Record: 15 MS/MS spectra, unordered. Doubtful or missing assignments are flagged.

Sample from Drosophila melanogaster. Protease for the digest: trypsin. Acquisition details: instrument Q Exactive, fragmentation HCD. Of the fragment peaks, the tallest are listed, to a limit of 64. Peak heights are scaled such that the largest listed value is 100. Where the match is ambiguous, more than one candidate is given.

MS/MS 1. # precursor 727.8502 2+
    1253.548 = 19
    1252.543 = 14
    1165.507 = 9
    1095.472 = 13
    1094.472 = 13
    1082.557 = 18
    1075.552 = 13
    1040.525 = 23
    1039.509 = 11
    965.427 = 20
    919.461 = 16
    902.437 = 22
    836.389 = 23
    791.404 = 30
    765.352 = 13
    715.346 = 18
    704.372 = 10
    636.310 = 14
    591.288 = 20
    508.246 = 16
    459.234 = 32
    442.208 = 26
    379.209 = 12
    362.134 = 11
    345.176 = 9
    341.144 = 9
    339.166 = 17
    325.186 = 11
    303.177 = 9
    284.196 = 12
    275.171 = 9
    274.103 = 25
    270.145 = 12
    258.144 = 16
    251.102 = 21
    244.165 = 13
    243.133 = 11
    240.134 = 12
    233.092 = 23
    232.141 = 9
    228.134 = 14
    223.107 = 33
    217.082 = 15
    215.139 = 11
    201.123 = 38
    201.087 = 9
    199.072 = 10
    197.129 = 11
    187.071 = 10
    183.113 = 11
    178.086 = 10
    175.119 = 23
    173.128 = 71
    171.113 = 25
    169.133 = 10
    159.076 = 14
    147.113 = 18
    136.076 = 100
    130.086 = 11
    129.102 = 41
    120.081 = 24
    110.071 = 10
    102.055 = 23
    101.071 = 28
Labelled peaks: 101.07 immonium Q, 102.06 immonium E, 129.10 y1-H2O, 130.09 y1-NH3, 136.08 immonium Y, 147.11 y1, 223.11 a2, 233.09 b2-H2O, 251.10 b2, 258.14 y2-NH3, 274.10 internal-SEG, 275.17 y2, 362.13 b3-H2O, 459.23 y3-H2O, 591.29 y4, 704.37 y5, 791.40 y6, 902.44 y7-NH3, 919.46 y7, 1075.55 y9
Sequence: YSEGVQSLNW[Oxidation]QK [likely]

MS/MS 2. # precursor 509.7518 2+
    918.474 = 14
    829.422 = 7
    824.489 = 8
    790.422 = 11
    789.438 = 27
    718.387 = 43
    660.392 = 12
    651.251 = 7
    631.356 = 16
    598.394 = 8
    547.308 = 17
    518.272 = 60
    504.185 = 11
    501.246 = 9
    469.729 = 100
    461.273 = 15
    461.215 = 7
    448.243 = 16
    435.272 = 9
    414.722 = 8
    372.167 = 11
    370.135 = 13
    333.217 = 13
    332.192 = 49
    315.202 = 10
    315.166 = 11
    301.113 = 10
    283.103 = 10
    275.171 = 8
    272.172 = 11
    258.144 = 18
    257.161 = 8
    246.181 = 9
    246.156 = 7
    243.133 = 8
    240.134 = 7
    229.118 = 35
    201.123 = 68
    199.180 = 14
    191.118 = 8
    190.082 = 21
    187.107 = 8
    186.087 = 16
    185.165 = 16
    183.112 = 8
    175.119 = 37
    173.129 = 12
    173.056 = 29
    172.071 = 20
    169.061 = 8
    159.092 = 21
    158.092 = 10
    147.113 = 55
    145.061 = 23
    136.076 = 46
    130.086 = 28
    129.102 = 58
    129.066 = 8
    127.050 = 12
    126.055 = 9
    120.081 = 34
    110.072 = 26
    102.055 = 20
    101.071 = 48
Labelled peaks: 101.07 immonium Q, 129.10 y1-H2O, 130.09 y1-NH3, 145.06 a2, 147.11 y1, 159.09 immonium W, 173.06 b2, 257.16 y2-H2O, 258.14 y2-NH3, 275.17 y2, 283.10 b3-H2O, 301.11 b3, 315.17 y3-NH3, 332.19 y3, 370.14 b4-H2O, 372.17 internal-WGQ, 414.72 y7-H2O 2+, 518.27 y4, 631.36 y5, 718.39 y6, 829.42 y7-NH3
Sequence: N[Deamidated]GQSIWGQK [confident]
Theoretical neutral mass: 1017.4880 Da
Intensity explained: 41%
Bonds covered: 7 of 8

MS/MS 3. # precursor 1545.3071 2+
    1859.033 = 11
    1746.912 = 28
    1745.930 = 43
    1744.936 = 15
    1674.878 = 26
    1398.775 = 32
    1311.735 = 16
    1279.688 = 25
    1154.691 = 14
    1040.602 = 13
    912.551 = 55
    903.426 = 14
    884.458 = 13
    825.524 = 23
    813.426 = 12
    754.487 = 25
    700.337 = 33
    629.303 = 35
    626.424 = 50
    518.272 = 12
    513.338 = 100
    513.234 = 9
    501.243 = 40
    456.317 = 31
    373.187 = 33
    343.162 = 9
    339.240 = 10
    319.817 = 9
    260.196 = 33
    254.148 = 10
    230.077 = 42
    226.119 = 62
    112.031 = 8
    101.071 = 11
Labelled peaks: 101.07 immonium Q, 226.12 internal-PQ, 230.08 b2, 254.15 internal-GPV, 260.20 y2, 343.16 b3, 373.19 internal-PQF, 456.32 y4, 501.24 internal-PQFQ, 513.23 b5-H2O, 513.34 y5, 626.42 y6, 629.30 internal-PQFQQ, 700.34 internal-PQFQQA, 754.49 y7, 825.52 y8, 903.43 b8, 912.55 y9, 1040.60 y10, 1279.69 y24 2+, 1398.78 y14, 1674.88 y16, 1745.93 y17, 1859.03 y18
Sequence: DNITSPQFQQALAQ[Deamidated]FSSALQSAQLGPVIK at M+1 [probable]
Theoretical neutral mass: 3087.5877 Da
Intensity explained: 85%
Bonds covered: 16 of 28

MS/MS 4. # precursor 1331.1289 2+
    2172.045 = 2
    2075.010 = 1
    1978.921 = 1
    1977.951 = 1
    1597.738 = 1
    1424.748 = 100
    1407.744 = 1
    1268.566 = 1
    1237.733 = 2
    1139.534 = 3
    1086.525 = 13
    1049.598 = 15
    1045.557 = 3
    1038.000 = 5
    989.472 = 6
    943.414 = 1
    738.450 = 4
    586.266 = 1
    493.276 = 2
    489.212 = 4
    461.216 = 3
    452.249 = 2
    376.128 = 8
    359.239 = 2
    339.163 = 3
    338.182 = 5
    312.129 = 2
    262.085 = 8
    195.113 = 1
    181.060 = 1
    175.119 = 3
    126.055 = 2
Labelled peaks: 175.12 y1, 262.09 b2, 312.13 b3-CH4SO, 338.18 y2, 376.13 b3, 461.22 a4, 489.21 b4, 586.27 b5, 943.41 y9, 989.47 y19 2+, 1038.00 y20 2+, 1086.53 y21 2+, 1139.53 y11, 1268.57 y12, 1597.74 y15, 1977.95 y19, 2075.01 y20, 2172.05 y21
Sequence: NM[Oxidation]NLPPPPSVSIEEPVSSASASDYR at M+1 [probable]
Theoretical neutral mass: 2659.2436 Da
Intensity explained: 33%
Bonds covered: 11 of 24

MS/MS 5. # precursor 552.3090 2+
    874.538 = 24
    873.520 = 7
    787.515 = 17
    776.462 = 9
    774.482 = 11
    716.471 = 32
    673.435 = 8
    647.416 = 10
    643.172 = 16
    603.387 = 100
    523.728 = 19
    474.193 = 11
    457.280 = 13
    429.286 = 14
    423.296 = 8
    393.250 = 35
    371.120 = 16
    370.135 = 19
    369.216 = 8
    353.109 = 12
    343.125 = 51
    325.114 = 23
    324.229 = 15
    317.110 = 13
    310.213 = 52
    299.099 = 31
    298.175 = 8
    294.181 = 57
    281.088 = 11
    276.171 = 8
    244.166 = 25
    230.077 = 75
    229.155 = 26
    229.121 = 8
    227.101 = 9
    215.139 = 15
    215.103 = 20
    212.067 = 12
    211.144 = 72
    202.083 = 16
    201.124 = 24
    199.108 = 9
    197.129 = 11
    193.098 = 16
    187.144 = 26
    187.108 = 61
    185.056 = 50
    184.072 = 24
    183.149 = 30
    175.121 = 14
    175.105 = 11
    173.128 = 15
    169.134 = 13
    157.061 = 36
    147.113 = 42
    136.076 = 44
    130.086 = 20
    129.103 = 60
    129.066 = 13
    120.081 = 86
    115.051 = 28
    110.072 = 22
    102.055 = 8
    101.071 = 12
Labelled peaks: 120.08 immonium F, 129.10 y1-H2O, 130.09 y1-NH3, 147.11 y1, 202.08 a2, 212.07 b2-H2O, 230.08 b2, 276.17 y2-H2O, 294.18 y2, 299.10 b3-H2O, 310.21 internal-PLV, 317.11 b3, 324.23 internal-LPL, 369.22 internal-SALP, 370.14 b4-H2O, 371.12 b4-NH3, 393.25 y3, 423.30 internal-LPLV, 457.28 internal-PLVF, 603.39 y5, 716.47 y6, 787.52 y7, 874.54 y8
Sequence: NN[Deamidated]SALPLVFK [likely]; N[Deamidated]NSALPLVFK [unlikely]
The doubt is over which residue is modified.

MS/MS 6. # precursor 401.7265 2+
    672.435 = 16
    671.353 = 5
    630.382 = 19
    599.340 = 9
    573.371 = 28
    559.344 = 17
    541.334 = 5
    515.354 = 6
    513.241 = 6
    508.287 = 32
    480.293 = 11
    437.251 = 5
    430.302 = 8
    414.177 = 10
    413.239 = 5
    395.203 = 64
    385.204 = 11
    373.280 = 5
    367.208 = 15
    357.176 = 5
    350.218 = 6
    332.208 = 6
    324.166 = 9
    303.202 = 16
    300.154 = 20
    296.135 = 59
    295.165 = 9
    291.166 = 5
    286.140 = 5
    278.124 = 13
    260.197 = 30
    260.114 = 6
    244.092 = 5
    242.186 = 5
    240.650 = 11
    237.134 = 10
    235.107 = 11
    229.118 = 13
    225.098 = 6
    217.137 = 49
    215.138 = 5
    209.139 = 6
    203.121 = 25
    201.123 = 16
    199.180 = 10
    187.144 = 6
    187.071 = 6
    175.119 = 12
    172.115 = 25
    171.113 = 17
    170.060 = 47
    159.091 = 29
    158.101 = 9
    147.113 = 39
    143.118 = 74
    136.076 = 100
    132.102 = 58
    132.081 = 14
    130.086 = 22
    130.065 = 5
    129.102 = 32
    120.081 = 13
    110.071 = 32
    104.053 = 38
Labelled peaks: 110.07 immonium H, 132.10 y1, 136.08 immonium Y, 278.12 b3-H2O, 295.17 y2, 296.14 b3, 324.17 internal-SHV, 350.22 internal-HVL, 367.21 a4, 395.20 b4, 437.25 internal-SHVL, 480.29 a5, 508.29 b5, 671.35 b6
Sequence: ASHVLYI [likely]

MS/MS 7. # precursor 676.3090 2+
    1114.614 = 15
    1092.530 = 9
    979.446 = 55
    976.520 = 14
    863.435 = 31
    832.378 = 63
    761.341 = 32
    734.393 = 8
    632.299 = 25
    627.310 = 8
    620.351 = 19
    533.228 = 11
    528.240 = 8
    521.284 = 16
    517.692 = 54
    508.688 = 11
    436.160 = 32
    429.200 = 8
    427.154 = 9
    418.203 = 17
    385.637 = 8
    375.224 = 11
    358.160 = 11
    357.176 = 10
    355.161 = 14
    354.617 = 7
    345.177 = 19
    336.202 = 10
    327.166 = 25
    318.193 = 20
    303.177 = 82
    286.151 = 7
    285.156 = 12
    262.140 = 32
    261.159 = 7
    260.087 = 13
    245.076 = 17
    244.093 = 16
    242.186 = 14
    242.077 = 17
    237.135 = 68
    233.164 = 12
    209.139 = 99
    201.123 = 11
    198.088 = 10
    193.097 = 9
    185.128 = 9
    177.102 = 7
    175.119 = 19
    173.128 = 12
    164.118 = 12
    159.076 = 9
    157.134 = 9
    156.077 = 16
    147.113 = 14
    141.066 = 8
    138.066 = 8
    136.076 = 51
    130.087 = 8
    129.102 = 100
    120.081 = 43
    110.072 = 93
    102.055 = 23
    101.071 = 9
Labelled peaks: 101.07 immonium Q, 102.06 immonium E, 120.08 immonium F, 175.12 y1, 242.08 b3-H2O, 260.09 b3, 286.15 y2-NH3, 303.18 y2, 355.16 b4-H2O, 418.20 y3, 533.23 y4, 632.30 y5, 761.34 y6, 832.38 y7, 979.45 y8, 1092.53 y9
Sequence: GN[Deamidated]SLFAEVDDQR [confident]
Theoretical neutral mass: 1350.6052 Da
Intensity explained: 30%
Bonds covered: 9 of 11

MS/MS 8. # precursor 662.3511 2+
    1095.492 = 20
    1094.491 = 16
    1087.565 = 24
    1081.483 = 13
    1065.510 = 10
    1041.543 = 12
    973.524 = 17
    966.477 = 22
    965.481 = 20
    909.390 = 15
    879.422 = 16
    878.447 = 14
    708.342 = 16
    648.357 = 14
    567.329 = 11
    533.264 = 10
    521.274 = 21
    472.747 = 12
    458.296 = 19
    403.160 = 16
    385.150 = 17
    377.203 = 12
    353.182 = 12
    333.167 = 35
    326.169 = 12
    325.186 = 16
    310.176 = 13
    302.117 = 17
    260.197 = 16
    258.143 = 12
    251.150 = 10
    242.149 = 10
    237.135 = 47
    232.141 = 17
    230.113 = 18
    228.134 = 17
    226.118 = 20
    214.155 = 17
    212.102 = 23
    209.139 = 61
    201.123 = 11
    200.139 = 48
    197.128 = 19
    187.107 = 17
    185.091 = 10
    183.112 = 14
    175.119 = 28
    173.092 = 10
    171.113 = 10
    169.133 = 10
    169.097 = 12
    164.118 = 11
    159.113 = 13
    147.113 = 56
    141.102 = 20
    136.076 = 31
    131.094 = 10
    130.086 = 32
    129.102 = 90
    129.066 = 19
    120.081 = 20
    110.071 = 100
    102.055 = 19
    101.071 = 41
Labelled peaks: 102.06 immonium E, 110.07 immonium H, 129.10 y1-H2O, 130.09 y1-NH3, 147.11 y1, 209.14 a2, 237.14 b2, 258.14 y2-H2O, 325.19 internal-NPI, 326.17 internal-PIN[Deamidated], 333.17 b3-H2O, 377.20 y3, 648.36 y6, 973.52 y9, 1087.57 y10
Sequence: HVNPIN[Deamidated]GTITEK [likely]

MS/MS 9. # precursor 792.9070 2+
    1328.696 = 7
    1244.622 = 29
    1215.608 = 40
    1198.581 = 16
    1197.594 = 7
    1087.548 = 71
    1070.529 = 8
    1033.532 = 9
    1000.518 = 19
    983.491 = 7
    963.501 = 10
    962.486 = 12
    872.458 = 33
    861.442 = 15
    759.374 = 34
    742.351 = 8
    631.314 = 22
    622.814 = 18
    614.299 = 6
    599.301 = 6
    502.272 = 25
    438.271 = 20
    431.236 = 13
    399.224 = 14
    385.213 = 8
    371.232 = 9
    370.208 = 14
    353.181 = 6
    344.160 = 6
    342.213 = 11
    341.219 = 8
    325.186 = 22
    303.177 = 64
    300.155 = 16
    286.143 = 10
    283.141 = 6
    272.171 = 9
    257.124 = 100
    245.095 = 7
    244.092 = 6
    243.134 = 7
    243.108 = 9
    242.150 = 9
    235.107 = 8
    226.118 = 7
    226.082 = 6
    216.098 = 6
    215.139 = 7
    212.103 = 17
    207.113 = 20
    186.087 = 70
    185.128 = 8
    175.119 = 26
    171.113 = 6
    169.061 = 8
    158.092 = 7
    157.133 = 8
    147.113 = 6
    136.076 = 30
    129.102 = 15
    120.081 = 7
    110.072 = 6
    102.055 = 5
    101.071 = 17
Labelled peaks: 101.07 immonium Q, 102.06 immonium E, 157.13 internal-AL-CO, 158.09 a2, 169.06 b2-NH3, 175.12 y1, 185.13 internal-AL, 186.09 b2, 216.10 internal-QS, 242.15 internal-LQ, 257.12 b3, 303.18 y2, 342.21 a4, 353.18 b4-NH3, 370.21 b4, 431.24 y3, 502.27 y4, 599.30 y10-H2O 2+, 631.31 y5, 742.35 y6-NH3, 759.37 y6, 872.46 y7, 983.49 y8-NH3, 1000.52 y8, 1070.53 y9-NH3, 1087.55 y9, 1197.59 y10-H2O, 1198.58 y10-NH3, 1215.61 y10, 1328.70 y11
Sequence: ANALQSQLQEAQQR [confident]
Theoretical neutral mass: 1583.8016 Da
Intensity explained: 63%
Bonds covered: 12 of 13

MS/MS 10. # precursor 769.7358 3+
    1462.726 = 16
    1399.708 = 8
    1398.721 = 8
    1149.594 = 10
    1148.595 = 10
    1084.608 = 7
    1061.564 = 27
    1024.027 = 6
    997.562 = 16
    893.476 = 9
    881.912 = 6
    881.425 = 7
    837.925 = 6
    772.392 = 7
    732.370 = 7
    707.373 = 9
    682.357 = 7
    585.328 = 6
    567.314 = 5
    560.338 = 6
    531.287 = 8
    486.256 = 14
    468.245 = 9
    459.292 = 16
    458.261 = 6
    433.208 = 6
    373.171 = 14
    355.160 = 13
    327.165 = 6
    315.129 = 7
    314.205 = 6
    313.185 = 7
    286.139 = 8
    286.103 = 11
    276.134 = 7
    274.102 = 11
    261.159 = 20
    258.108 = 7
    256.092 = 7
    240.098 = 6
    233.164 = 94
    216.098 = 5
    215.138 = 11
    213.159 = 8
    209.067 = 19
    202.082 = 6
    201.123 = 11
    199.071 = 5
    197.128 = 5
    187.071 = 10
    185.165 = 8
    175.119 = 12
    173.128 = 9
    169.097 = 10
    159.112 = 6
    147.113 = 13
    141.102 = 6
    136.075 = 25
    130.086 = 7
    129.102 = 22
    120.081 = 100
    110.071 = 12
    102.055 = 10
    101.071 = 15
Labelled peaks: 101.07 immonium Q, 102.06 immonium E, 120.08 immonium F, 129.10 y1-H2O, 130.09 y1-NH3, 141.10 internal-PA-CO, 147.11 y1, 169.10 internal-PA, 173.13 internal-TV-CO, 185.17 internal-VL-CO, 187.07 internal-GE, 201.12 internal-TV, 213.16 internal-VL, 216.10 internal-QS, 233.16 a2, 240.10 internal-EQ-H2O, 256.09 internal-GDT-H2O, 258.11 internal-EQ, 261.16 b2, 274.10 internal-GDT, 286.14 internal-IGD, 313.19 internal-PSK, 314.21 internal-TVL, 315.13 internal-GEQ, 373.17 internal-GDTV, 433.21 b4, 459.29 y4, 531.29 y10 2+, 560.34 y5, 707.37 y6, 772.39 y15-H2O 2+, 893.48 y8, 997.56 y10-CH4SO, 1024.03 y20 2+, 1061.56 y10, 1148.60 y11, 1149.59 y11 isotope, 1398.72 y14-CH4SO, 1462.73 y14
Sequence: FIGDTVLVGEQSPASVM[Oxidation]TPSKK [confident]
Theoretical neutral mass: 2306.1828 Da
Intensity explained: 72%
Bonds covered: 10 of 21

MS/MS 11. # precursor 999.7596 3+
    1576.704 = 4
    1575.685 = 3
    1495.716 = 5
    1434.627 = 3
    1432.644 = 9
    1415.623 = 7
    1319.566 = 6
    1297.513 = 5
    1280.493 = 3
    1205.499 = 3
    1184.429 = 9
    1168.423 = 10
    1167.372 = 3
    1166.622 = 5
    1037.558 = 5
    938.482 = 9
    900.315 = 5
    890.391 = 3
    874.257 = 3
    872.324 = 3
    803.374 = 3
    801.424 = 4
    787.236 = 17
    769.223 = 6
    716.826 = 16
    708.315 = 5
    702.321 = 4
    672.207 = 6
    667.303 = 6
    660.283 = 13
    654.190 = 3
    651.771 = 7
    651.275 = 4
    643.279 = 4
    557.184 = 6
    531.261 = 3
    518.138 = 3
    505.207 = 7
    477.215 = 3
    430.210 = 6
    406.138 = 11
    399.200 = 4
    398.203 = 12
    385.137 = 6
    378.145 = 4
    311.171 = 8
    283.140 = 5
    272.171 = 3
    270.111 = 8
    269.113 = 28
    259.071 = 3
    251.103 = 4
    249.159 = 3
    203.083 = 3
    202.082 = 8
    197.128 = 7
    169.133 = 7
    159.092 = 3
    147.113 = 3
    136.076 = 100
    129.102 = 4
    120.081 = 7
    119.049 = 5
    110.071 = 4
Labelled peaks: 120.08 immonium F, 136.08 immonium Y, 169.13 internal-PV-CO, 197.13 internal-PV, 202.08 internal-NS, 251.10 y2-H2O, 269.11 y2, 270.11 internal-PGD, 283.14 internal-PGQ, 311.17 internal-PVN, 385.14 internal-PGDN[Deamidated], 398.20 internal-PVNS, 399.20 internal-GNNL, 430.21 b4, 531.26 b5, 557.18 internal-PGDN[Deamidated]GD, 702.32 b7, 803.37 b8, 890.39 b9, 1168.42 y11, 1205.50 b13, 1319.57 b14, 1415.62 b15-NH3, 1432.64 b15
Sequence: FPGQTGNTSGSGNNLPVNSPGDN[Deamidated]GDDDLYS [probable]
Theoretical neutral mass: 2996.2544 Da
Intensity explained: 55%
Bonds covered: 10 of 29

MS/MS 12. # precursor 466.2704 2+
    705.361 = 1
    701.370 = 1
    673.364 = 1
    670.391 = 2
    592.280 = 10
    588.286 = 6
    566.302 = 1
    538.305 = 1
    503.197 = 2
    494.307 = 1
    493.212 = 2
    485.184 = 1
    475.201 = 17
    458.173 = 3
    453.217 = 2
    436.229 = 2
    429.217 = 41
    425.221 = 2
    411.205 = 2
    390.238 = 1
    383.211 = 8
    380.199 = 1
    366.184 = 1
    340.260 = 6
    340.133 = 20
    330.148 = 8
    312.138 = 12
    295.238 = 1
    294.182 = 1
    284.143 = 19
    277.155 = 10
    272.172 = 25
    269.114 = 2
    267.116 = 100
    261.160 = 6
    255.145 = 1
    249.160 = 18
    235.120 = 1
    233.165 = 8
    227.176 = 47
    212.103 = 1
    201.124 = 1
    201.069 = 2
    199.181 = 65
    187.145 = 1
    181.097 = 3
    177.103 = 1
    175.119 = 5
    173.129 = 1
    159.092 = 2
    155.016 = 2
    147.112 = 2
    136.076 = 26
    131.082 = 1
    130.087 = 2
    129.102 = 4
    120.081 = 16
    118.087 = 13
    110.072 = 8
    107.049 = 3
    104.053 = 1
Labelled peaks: none
Sequence: no peptide assigned

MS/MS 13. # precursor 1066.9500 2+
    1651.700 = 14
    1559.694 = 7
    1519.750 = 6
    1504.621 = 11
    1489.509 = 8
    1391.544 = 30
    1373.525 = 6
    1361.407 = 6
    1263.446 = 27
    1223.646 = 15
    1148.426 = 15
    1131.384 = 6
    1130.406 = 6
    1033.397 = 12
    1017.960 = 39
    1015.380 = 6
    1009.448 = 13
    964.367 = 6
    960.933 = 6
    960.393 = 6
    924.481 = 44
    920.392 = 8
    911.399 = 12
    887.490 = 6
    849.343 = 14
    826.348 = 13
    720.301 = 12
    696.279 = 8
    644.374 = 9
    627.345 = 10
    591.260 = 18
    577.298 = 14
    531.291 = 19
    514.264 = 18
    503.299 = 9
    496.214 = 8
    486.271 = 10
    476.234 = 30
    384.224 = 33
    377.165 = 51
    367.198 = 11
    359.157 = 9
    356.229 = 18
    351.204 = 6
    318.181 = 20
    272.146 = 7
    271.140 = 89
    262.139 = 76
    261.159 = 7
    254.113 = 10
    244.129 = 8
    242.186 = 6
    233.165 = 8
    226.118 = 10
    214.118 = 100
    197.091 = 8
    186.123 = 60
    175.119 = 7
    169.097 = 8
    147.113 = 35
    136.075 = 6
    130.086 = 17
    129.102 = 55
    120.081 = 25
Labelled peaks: 120.08 immonium F, 129.10 y1-H2O, 130.09 y1-NH3, 147.11 y1, 186.12 a2, 197.09 b2-NH3, 214.12 b2, 233.17 internal-IF-CO, 242.19 internal-IK, 244.13 y2-H2O, 254.11 b3-NH3, 261.16 internal-IF, 262.14 y2, 271.14 b3, 318.18 internal-GIF, 356.23 a4, 359.16 y3-H2O, 367.20 b4-NH3, 377.17 y3, 384.22 b4, 476.23 y4, 503.30 a5, 514.26 b5-NH3, 531.29 b5, 591.26 y5, 627.35 b6-NH3, 644.37 b6, 696.28 y12-H3PO4 2+, 720.30 y6, 826.35 y14-H3PO4 2+, 849.34 y7, 887.49 b8, 911.40 y16-H3PO4 2+, 960.39 y16 2+, 960.93 y17-H3PO4 2+, 964.37 y8, 1017.96 precursor-H3PO4 2+, 1033.40 y9-H3PO4, 1148.43 y10-H3PO4, 1263.45 y11-H3PO4, 1361.41 y11, 1391.54 y12-H3PO4, 1489.51 y12, 1504.62 y13-H3PO4, 1559.69 b14-H3PO4, 1651.70 y14-H3PO4
Sequence: NVGIFIKDDS[Phospho]DEEDVDDK [confident]
Theoretical neutral mass: 2131.8835 Da
Intensity explained: 85%
Bonds covered: 15 of 17

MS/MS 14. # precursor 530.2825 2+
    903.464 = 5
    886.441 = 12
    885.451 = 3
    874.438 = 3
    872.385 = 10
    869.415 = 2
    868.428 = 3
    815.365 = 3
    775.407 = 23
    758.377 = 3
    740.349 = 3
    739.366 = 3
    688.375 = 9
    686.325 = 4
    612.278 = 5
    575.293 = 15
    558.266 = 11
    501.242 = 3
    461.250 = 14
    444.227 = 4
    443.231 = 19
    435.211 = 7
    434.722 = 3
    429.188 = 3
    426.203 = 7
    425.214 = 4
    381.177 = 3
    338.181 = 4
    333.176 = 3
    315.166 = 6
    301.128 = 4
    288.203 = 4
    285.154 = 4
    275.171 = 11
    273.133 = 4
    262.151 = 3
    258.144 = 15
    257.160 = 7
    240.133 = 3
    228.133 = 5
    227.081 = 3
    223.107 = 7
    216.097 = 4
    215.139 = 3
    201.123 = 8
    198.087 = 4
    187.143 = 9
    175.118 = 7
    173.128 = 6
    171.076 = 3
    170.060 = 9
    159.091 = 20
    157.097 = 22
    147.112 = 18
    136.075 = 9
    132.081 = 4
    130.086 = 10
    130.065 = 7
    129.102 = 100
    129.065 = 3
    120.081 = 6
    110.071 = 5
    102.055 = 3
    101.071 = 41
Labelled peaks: 101.07 immonium Q, 129.10 a2, 130.09 y1-NH3, 147.11 y1, 157.10 b2, 159.09 immonium W, 173.13 internal-SL-CO, 198.09 internal-QS-H2O, 201.12 internal-SL, 216.10 internal-QS, 228.13 internal-VQ, 257.16 a3, 258.14 y2-NH3, 273.13 internal-NW-CO, 275.17 y2, 285.15 b3, 301.13 internal-NW, 315.17 internal-VQS, 429.19 internal-NWQ, 443.23 y7-H2O 2+, 444.23 y3-NH3, 461.25 y3, 501.24 internal-SLNW, 558.27 y4-NH3, 575.29 y4, 688.38 y5, 758.38 y6-NH3, 775.41 y6, 885.45 y7-H2O, 886.44 y7-NH3, 903.46 y7
Sequence: GVQSLNWQK [confident]
Theoretical neutral mass: 1058.5509 Da
Intensity explained: 73%
Bonds covered: 7 of 8

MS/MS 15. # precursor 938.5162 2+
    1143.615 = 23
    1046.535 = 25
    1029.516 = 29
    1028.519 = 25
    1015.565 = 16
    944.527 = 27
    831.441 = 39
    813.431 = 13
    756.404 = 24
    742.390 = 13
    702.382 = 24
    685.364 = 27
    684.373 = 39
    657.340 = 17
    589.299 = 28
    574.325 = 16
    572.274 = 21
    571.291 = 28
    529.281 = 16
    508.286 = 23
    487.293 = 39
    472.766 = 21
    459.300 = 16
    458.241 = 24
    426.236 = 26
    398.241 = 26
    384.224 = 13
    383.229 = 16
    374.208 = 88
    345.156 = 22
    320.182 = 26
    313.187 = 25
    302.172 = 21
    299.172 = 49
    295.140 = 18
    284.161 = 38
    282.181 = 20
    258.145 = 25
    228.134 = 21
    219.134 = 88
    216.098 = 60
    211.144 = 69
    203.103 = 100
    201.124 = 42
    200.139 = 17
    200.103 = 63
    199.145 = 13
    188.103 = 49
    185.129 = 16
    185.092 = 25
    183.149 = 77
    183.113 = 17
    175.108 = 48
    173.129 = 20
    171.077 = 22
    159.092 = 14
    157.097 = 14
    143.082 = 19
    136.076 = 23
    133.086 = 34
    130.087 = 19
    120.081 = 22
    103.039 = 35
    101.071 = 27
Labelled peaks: 101.07 immonium Q, 136.08 immonium Y, 159.09 immonium W, 188.10 a2, 201.12 y2-H2O, 216.10 b2, 219.13 y2, 295.14 b3-H2O, 299.17 internal-AQV, 302.17 y3-H2O, 313.19 internal-IAQ, 320.18 y3, 345.16 internal-SWA, 374.21 internal-PIY, 384.22 internal-AIAQ, 398.24 a4, 426.24 b4, 458.24 internal-ISWA, 487.29 internal-PIYI, 571.29 b5-H2O, 572.27 b5-NH3, 574.33 internal-PIYIS, 589.30 b5, 684.37 b6-H2O, 702.38 b6, 1028.52 b9-H2O, 1029.52 b9-H2O isotope, 1046.54 b9
Sequence: NTPIYISWAIAQVVTTV [probable]
Theoretical neutral mass: 1875.0142 Da
Intensity explained: 47%
Bonds covered: 7 of 16